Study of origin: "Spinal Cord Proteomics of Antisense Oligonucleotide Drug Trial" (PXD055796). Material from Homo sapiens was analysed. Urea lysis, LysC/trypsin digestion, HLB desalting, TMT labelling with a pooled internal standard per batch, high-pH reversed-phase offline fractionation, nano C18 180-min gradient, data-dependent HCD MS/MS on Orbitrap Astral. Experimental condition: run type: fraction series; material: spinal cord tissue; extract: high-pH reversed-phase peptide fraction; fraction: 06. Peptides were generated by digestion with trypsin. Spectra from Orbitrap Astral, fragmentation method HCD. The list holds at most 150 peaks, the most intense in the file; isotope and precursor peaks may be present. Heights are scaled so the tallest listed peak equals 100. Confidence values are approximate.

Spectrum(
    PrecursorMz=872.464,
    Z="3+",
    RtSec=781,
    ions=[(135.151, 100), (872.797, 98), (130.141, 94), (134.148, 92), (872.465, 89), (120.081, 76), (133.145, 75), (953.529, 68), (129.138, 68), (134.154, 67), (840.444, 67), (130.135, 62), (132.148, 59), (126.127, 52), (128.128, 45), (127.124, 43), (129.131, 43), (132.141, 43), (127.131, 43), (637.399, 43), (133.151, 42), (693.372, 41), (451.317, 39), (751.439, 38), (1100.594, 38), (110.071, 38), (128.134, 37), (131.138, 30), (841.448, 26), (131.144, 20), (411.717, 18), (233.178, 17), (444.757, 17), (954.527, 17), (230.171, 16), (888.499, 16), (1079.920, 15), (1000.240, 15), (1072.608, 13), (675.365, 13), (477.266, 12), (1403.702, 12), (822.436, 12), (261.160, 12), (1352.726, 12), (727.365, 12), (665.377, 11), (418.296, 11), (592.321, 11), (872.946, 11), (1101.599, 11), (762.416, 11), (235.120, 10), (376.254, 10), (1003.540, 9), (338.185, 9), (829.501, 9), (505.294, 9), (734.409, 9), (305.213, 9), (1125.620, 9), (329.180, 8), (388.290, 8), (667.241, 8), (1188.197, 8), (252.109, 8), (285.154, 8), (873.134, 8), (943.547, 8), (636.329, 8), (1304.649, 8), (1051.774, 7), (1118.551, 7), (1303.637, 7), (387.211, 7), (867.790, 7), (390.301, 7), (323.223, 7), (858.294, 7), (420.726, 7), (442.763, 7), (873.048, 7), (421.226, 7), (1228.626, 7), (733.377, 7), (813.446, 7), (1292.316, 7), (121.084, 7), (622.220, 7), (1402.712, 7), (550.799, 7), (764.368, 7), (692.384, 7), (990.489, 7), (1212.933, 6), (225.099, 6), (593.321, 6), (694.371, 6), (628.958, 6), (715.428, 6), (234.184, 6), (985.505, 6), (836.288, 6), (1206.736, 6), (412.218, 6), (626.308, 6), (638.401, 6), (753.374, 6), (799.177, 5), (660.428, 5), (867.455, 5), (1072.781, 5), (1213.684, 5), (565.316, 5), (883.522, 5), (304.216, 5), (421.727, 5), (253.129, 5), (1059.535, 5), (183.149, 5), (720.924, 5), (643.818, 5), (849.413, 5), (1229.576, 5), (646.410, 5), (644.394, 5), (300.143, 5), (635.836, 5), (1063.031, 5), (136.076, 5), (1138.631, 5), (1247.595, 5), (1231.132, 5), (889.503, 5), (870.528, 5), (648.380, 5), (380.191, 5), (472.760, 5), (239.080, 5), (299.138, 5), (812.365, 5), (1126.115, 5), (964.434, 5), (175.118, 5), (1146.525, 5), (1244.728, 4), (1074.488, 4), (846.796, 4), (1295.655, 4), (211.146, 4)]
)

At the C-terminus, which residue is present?
Lysine, i.e. K.

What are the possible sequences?
[TMTpro]-AESTFLFLVGQDDHNWK[TMTpro]
Conf.: 99%
Alternative assignments: n/a

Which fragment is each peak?
451.317 y1, 637.399 y2, 751.439 y3, 888.499 y4, 444.757 y4^2+, 1003.540 y5, 1118.551 y6, 1303.637 y8, 1402.712 y9, 376.254 b1, 505.294 b2, 592.321 b3, 693.372 b4, 840.444 b5, 953.529 b6, 1100.594 b7, 1213.684 b8, 734.409 y3-NH3, 985.505 y5-H2O, 1228.626 y7-H2O, 1229.576 y7-NH3, 643.818 y8-NH3^2+, 675.365 b4-H2O, 822.436 b5-H2O, 665.377 a4, 872.465 precursor^3+, 252.109 int(HN), 261.160 int(FL), 285.154 int(VGQ), 110.071 immonium H, 120.081 immonium F, 305.213 tag ion, 126.127 tag reporter, 127.124 tag reporter, 127.131 tag reporter, 128.128 tag reporter, 128.134 tag reporter, 129.131 tag reporter, 129.138 tag reporter, 130.135 tag reporter, 130.141 tag reporter, 131.138 tag reporter, 131.144 tag reporter, 132.141 tag reporter, 132.148 tag reporter, 133.145 tag reporter, 133.151 tag reporter, 134.148 tag reporter, 134.154 tag reporter, 135.151 tag reporter, 121.084 immonium F M+1, 593.321 b3 M+1, 638.401 y2 M+1, 694.371 b4 M+1, 841.448 b5 M+1, 872.797 precursor^3+ M+1, 873.134 precursor^3+ M+2, 889.503 y4 M+1, 954.527 b6 M+1, 1101.599 b7 M+1, 1304.649 y8 M+1

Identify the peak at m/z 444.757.
The peak at m/z 444.757 belongs to y4^2+, i.e. the last 4 residues (HNWK), charge 2+.

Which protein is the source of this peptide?
Acyl-coenzyme A thioesterase 1 (ACOT1, Q86TX2), residues 314 to 330; it is shared, with other genes numbering 1.

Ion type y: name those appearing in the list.
y1, y2, y3, y4, y5, y6, y8 and y9.